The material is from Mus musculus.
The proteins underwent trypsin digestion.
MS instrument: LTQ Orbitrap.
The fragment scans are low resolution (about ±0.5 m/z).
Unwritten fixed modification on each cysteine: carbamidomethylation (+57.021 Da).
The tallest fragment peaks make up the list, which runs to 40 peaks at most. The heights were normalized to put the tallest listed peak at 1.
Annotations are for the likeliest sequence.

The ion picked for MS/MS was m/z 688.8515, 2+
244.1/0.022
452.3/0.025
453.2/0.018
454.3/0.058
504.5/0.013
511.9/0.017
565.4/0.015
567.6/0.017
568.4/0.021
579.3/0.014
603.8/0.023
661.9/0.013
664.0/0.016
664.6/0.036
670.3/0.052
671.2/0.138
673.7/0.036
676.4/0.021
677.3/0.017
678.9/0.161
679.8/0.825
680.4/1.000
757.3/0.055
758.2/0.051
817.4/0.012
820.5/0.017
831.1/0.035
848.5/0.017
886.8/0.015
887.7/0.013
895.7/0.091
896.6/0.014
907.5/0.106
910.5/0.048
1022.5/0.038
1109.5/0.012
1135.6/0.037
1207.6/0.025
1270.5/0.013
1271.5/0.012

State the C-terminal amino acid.
K (lysine).

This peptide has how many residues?
Number of residues: 12.

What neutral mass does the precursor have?
It is 1375.688 Da, since (m/z − 1.00728) × 2 gives that value.

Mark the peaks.
452.3 b4-H2O
454.3 y8++
568.4 y10++
679.8 prec-H2O++
907.5 y8
1022.5 y9
1135.6 y10
1207.6 b11-NH3

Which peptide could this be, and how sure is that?
1. QLLDSGVCHVDK(+6.02) - almost certain

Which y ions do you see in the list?
y8, y9 and y10.

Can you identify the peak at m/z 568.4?
m/z 568.4: y10++, the last 10 residues (LDSGVCHVDK), charge 2+.

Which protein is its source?
KN motif and ankyrin repeat domain-containing protein 2 (Kank2, Q8BX02), residues 677 to 688.

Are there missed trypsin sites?
No.